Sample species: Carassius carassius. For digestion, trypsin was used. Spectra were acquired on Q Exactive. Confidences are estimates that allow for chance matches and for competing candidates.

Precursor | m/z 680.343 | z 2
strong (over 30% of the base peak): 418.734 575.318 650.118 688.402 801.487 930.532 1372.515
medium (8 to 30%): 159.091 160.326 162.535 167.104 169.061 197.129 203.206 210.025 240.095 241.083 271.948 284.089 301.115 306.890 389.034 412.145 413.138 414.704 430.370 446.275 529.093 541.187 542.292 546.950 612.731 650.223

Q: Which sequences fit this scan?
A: EGDQELLEWLK (prob. 99%)

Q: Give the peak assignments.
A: 446.275 = y_3 +WLK; 575.318 = y_4 +E; 688.402 = y_5 +L; 801.487 = y_6 +L; 930.532 = y_7 +E; 169.061 = b_2-H2O; 284.089 = b_3-H2O; 412.145 = b_4-H2O; 541.187 = b_5-H2O; 301.115 = internal GDQ; 542.292 = internal LLEW; 159.091 = W immonium